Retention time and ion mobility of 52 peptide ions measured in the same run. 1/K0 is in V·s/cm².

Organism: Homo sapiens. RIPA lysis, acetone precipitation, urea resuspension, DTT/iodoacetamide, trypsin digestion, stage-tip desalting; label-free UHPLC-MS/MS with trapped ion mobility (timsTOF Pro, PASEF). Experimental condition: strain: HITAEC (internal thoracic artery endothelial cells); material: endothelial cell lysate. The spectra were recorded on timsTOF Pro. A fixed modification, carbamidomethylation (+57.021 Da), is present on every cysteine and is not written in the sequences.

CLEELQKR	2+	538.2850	10.2	0.906
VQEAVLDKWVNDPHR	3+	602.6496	21.2	0.890
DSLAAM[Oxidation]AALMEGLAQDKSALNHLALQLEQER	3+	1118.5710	47.9	1.207
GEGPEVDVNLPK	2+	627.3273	20.9	0.950
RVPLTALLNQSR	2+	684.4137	24.0	1.011
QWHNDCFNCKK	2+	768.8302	9.4	1.022
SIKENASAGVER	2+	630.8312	8.0	0.936
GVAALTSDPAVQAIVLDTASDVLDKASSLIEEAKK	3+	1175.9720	47.2	1.212
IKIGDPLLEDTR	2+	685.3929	24.3	0.993
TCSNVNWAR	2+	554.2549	12.1	0.870
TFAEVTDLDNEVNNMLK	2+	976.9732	37.5	1.167
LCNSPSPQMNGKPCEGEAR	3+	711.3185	11.2	0.893
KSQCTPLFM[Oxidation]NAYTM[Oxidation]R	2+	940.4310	28.0	1.119
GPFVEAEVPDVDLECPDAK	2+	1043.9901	31.0	1.198
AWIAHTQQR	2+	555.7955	9.7	0.918
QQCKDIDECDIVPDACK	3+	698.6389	17.4	0.910
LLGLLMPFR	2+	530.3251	39.8	0.893
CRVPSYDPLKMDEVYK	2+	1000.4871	23.6	1.207
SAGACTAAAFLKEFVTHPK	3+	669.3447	34.1	0.937
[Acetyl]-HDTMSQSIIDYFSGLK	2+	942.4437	29.3	1.172
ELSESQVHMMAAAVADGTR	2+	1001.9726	28.3	1.202
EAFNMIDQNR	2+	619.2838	18.9	0.930
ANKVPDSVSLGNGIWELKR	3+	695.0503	27.3	0.996
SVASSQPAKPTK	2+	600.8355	6.7	0.940
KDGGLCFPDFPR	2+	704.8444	27.3	1.003
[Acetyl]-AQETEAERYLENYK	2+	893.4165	13.2	1.126
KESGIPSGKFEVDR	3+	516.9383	16.4	0.858
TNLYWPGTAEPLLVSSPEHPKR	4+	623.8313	30.2	0.929
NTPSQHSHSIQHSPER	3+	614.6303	6.4	0.861
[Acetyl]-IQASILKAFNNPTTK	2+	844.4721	25.7	1.158
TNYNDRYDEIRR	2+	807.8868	11.1	1.041
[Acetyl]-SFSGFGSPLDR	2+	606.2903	13.9	0.964
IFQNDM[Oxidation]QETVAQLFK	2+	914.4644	31.7	1.156
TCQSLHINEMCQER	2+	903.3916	15.2	1.105
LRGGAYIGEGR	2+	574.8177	10.8	0.942
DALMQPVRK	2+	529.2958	11.2	0.877
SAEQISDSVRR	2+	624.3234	9.7	0.960
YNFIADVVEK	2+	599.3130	29.0	0.930
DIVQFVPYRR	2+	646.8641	24.5	0.970
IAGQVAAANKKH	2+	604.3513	6.6	0.943
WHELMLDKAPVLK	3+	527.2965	24.7	0.901
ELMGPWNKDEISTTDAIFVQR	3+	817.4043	33.9	1.099
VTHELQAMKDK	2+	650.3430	8.3	0.991
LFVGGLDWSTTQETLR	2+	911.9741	35.0	1.146
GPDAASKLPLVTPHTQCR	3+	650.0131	17.8	0.943
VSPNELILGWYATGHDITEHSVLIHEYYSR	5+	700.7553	41.8	0.971
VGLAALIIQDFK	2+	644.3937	42.4	0.982
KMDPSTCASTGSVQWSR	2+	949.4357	15.9	1.117
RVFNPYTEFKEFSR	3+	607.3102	27.0	0.915
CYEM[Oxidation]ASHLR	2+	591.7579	8.7	0.934
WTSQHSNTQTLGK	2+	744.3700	8.9	1.021
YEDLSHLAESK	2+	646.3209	16.7	0.975